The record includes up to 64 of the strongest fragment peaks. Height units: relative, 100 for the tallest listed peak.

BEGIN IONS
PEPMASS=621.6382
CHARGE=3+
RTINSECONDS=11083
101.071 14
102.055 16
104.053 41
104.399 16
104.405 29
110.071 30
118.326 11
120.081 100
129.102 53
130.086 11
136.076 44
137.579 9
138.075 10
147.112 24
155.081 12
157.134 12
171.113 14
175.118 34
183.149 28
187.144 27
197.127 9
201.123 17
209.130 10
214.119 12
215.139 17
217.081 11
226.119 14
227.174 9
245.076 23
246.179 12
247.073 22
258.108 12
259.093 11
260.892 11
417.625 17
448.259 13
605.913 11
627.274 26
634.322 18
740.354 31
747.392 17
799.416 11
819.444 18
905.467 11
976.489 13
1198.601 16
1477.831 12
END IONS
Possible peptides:
1) TPQNDALM[+15.9949]ASALADAMVK, 0.90
Bond coverage: 8 of 17
Protein: Oligopeptide ABC transporter, oligopeptide-binding protein (L490_3575, A0ABR4RJC3)
Location: 137-154
Protein's organism: Bordetella bronchiseptica
Precursor neutral mass: 1861.893 Da
Assignments:
101.071,immonium Q
104.053,immonium M
129.102,y1-H2O
130.086,y1-NH3
147.112,y1
171.113,a2
246.179,y2
258.108,int(ADA)
448.259,y4
627.274,b6
634.322,y6
740.354,b7
747.392,y7
905.467,y9

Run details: Sample: Bordetella bronchiseptica. Experimental condition: material: cells; medium: Stainer-Scholte medium. The protease used was trypsin. MS instrument: Q Exactive.